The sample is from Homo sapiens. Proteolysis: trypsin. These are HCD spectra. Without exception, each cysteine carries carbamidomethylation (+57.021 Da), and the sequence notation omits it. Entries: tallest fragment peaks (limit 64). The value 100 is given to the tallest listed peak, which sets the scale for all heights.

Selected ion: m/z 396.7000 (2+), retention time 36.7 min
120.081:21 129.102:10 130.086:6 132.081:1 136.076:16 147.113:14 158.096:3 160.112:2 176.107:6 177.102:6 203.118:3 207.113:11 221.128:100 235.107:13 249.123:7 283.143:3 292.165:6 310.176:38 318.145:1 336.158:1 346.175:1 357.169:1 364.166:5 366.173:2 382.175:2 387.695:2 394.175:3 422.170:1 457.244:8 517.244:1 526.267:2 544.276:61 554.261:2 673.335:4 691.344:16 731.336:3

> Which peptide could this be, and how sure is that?
TFSFYK, near certain, 99%

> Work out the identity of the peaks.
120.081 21 imm. F
129.102 10 y1-H2O
130.086 6 y1-NH3
132.081 1 unknown
136.076 16 imm. Y
147.113 14 y1
158.096 3 unknown
160.112 2 unknown
176.107 6 unknown
177.102 6 unknown
203.118 3 unknown
207.113 11 internal-FS-CO
221.128 100 a2
235.107 13 internal-FS
249.123 7 b2
283.143 3 unknown
292.165 6 y2-H2O
310.176 38 y2
318.145 1 b3-H2O
336.158 1 b3
346.175 1 y5++
357.169 1 unknown
364.166 5 internal-FSF-H2O
366.173 2 unknown
382.175 2 internal-FSF
387.695 2 precursor-H2O++
394.175 3 unknown
422.170 1 unknown
457.244 8 y3
517.244 1 unknown
526.267 2 y4-H2O
544.276 61 y4
554.261 2 unknown
673.335 4 y5-H2O
691.344 16 y5
731.336 3 unknown

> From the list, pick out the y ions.
y1, y2, y3, y4 and y5.

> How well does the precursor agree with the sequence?
The deviation from the calculated m/z of 396.7000 is +0.1 ppm.